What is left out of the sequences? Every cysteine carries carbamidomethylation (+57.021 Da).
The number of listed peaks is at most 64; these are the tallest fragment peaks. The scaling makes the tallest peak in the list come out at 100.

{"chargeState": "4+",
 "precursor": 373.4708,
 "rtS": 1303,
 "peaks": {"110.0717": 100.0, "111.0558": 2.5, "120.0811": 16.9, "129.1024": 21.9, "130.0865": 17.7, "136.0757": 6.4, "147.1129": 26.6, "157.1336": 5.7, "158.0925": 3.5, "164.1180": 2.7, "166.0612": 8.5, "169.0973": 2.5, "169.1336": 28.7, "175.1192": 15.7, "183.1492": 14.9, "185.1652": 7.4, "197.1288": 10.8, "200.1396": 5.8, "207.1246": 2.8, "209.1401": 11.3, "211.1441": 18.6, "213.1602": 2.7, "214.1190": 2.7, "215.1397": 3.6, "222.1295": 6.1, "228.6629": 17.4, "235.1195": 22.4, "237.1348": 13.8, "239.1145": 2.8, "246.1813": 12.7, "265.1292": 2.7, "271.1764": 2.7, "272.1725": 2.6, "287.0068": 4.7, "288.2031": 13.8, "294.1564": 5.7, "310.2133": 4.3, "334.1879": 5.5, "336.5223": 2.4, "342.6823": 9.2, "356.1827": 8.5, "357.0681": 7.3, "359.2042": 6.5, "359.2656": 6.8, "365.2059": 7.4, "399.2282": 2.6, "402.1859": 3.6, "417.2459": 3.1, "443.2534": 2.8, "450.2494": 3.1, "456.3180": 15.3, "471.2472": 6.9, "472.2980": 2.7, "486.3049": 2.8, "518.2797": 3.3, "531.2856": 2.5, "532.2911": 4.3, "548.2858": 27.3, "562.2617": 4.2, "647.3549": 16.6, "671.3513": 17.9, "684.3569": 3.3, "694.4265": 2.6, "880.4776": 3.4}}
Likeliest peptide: PHVHVNLTHPLVK
Confidence in the match: secure, 99%
Theoretical neutral mass: 1489.8518 Da | Explained intensity: 60% | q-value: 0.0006 | Precursor neutral mass: 1489.854 Da | Residues whose order the peaks leave open: P1-H2, V5-N6, T8-H9
What each peak is: y1 (147.1129), y2 (246.1813), y3 (359.2656), y4 (456.3180), y4++ (228.6629), y6 (694.4265), b2 (235.1195), b3 (334.1879), b4 (471.2472), b6 (684.3569), b6++ (342.6823), b7++ (399.2282), b9++ (518.2797), y1-H2O (129.1024), y1-NH3 (130.0865), b8-H2O (880.4776), a2 (207.1246), a4 (443.2534), internal PL-CO (183.1492), internal LV-CO (185.1652), internal LT-H2O (197.1288), internal HV-CO (209.1401), internal PL (211.1441), internal LV (213.1602), internal VN (214.1190), internal LT (215.1397), internal HV (237.1348), internal TH (239.1145), internal PLV (310.2133), internal VHVN (450.2494), imm H (110.0717)

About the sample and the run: The sample was digested using trypsin. Fragmentation was done with HCD.